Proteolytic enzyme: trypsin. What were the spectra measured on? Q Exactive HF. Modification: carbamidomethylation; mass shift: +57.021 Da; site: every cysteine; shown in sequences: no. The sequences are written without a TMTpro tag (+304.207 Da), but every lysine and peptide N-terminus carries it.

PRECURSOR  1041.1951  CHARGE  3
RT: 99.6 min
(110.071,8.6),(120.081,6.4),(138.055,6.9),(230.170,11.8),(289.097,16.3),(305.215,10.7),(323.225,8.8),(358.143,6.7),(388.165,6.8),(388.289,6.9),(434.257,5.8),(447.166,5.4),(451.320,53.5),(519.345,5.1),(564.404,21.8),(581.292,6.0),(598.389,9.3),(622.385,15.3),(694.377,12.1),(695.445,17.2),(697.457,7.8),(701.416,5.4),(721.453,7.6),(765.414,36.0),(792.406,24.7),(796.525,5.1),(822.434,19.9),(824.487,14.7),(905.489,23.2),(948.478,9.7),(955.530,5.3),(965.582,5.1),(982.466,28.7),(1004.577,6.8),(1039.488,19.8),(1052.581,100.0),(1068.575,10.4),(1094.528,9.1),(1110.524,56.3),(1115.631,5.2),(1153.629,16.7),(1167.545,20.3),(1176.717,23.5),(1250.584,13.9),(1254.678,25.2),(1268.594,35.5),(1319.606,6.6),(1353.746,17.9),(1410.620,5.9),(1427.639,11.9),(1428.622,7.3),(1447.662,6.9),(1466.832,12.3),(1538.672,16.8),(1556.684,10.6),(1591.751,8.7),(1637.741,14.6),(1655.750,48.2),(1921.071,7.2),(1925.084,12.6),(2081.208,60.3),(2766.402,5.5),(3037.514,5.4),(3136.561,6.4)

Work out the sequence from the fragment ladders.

At charge 3+, a precursor m/z of 1041.1951 gives a neutral mass of 3120.563 Da.

We read the y series from the C-terminus, starting from water plus a proton (19.018):
y1 451.320: +432.302 = K(+304.21)
y2 564.404: +113.084 = L/I
y3 695.445: +131.041 = M
y4 824.487: +129.042 = E
y5 955.530: +131.043 = M
y6 1052.581: +97.051 = P
y7 1153.629: +101.048 = T
y8 1254.678: +101.049 = T
y9 1353.746: +99.068 = V
y10 1466.832: +113.086 = L/I
The whole peptide (MH+) lies 1654.74 above the last y ion, matching a gap, left open

b ladder as read from the N-terminus, with a proton (1.007) as the base:
b1 434.257: +433.250 = E with the terminal +304.21
b2 581.292: +147.035 = M(+15.99)
b3 694.377: +113.085 = L/I
b4 765.414: +71.037 = A
b5 822.434: +57.020 = G
b6 982.466: +160.032 = C(+57.02)
b7 1039.488: +57.022 = G
b8 1110.524: +71.036 = A
b9 1167.545: +57.021 = G
b10 1268.594: +101.049 = T
b11 1428.622: +160.028 = C(+57.02)
b12 1556.684: +128.062 = Q
b13 1655.750: +99.066 = V

Peptide matched to the spectrum: EM(+15.99)LAGCGAGTCQVIVTTPMEMLK, computed mass 3120.565 Da. Telling L from I takes more than these masses.

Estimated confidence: 0.99
Peaks accounted for: internal CQ at 289.097, tag ion at 305.215, internal PME at 358.143, internal CQV at 388.165, b1 at 434.257, internal GTCQ at 447.166, y1 at 451.320, y2 at 564.404, b2 at 581.292, b3 at 694.377, y3 at 695.445, b4-CH4SO at 701.416, b4 at 765.414, b5 at 822.434, y4 at 824.487, y5 at 955.530, b6 at 982.466, b7 at 1039.488, y6 at 1052.581, b8 at 1110.524, y7 at 1153.629, b9 at 1167.545, b10-H2O at 1250.584, y8 at 1254.678, b10 at 1268.594, y9 at 1353.746, b11-H2O at 1410.620, b11 at 1428.622, y10 at 1466.832, b12-H2O at 1538.672, b12 at 1556.684, b13-CH4SO at 1591.751, b13-H2O at 1637.741, b13 at 1655.750
Probable co-eluting peptide: GDVESIPIMLVGNK (2+), giving y3 at 622.385, y4 at 721.453, b5 at 792.406, b6 at 905.489, y6 at 965.582, b8 at 1115.631